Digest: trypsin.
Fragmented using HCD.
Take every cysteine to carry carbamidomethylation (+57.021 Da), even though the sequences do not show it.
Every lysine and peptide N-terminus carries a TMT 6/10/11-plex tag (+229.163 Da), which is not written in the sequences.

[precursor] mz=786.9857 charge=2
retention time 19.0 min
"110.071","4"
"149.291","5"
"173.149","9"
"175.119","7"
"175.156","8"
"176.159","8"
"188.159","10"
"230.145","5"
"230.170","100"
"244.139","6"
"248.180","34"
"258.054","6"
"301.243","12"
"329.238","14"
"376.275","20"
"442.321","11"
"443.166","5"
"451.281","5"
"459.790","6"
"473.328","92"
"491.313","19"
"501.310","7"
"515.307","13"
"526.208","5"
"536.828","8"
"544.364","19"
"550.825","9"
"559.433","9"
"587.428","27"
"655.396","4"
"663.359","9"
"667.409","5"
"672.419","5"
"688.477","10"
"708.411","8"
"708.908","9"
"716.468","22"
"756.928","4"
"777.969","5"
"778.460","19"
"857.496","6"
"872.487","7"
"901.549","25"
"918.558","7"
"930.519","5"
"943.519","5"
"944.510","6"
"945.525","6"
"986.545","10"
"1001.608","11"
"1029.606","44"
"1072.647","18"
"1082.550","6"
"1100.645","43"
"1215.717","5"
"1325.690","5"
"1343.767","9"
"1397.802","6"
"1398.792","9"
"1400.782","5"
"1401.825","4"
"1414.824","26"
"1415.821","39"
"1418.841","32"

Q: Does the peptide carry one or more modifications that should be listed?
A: No reportable modification.

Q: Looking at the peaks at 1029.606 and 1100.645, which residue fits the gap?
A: A residue mass of 71.037, that of alanine (A), matches the observed gap of 71.039.

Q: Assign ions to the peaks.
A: 230.170 is cleaved tag; 473.328 is y_2; 1029.606 is b_5; 1100.645 is b_6; 587.428 is b_1; 901.549 is b_4; 716.468 is b_2; 376.275 is y_1; 544.364 is y_3; 1072.647 is a_6; 515.307 is b_5^2; 1001.608 is a_5; 986.545 is y_7; 688.477 is a_2; 550.825 is b_6^2; 559.433 is a_1; 857.496 is y_6; 672.419 is y_4; 451.281 is b_4^2; 655.396 is y_4-NH3

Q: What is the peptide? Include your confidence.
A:
  KEANQAPK (prob. 99%)

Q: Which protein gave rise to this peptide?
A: Leucine-rich repeat-containing protein 59 (LRRC59, Q96AG4, Homo sapiens), residues 219 to 226; number of other genes with the same peptide: 1.

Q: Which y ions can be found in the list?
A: y1, y2, y3, y4, y6 and y7.

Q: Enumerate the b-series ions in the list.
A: b1, b2, b4, b5 and b6.

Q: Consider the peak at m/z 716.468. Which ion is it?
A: Identity of m/z 716.468: b_2 - the first 2 residues (KE), charge 1+.